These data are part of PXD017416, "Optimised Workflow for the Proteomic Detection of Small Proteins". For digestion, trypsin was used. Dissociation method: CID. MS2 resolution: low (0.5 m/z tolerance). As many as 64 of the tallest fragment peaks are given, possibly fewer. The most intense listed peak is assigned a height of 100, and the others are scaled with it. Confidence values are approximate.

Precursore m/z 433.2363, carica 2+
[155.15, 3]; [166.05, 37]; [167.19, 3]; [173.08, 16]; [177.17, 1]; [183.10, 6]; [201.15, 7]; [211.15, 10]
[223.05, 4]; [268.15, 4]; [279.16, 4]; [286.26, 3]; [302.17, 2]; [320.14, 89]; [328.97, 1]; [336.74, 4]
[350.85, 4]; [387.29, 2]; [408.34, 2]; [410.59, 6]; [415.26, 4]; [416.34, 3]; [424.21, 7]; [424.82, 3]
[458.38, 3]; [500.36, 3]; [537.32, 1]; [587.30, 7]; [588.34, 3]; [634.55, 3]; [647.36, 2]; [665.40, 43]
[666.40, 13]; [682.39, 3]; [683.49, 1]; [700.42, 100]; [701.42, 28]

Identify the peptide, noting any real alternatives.
SLKEELF
Probability correct: 99%

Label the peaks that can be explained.
y1 (166.05), a2 (173.08), b2-H2O (183.10), b2 (201.15), y2 (279.16), precursor-H2O 2+ (424.21), b4 (458.38), b5 (587.30), b5 M+1 (588.34), y5-H2O (647.36), y5 (665.40), y5 M+1 (666.40), b6-H2O (682.39), b6 (700.42), b6 M+1 (701.42)